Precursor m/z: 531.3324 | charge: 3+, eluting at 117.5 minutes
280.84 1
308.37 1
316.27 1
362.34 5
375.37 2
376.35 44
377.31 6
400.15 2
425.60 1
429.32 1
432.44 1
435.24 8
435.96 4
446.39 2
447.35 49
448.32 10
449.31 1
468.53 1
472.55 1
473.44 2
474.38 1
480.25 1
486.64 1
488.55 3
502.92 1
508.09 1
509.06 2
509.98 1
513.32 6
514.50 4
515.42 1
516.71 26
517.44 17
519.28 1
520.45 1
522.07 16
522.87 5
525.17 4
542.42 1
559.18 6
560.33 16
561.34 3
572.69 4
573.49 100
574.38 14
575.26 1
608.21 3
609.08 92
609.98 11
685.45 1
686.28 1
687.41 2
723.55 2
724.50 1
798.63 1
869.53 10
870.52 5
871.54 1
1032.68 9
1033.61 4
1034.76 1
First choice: [+229.1629]-QVDLLAYIAK[+229.1629]
Assignment confidence: near certain, 99%
Chemical formula: C69[13C]8H128N14[15N]2O19
Calculated monoisotopic mass: 1590.9751 Da
Error: +0.2 ppm
Share of listed intensity explained: 74%
Bonds covered: 4 of 9
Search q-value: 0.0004
From protein: Ubiquitin-conjugating enzyme E2 variant 3 (UEVLD, Q8IX04)
Protein's organism: Homo sapiens
Measured neutral mass: 1590.975 Da
Annotated peaks:
573.49 b8++
609.08 b9++
447.35 y2
376.35 y1
516.71 b7++
560.33 y3
869.53 b6
448.32 y2 iso1
1032.68 b7
435.24 b6++
377.31 y1 iso1
362.34 y4++
870.52 b6 iso1
1033.61 b7 iso1
561.34 y3 iso1
723.55 y4
724.50 y4 iso1

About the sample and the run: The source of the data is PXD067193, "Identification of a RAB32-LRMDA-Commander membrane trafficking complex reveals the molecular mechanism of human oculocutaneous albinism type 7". Organism: Homo sapiens. Sample conditions: material: GFP-trap pulldown from cultured cells; treatment: GFP-trap pull-down; method: TMT 10plex, high-pH fractionated, SPS-MS3, Proteome Discoverer result file. Cleaved with trypsin. MS/MS fragmentation: CID. The fragment scans are low resolution (about ±0.5 m/z).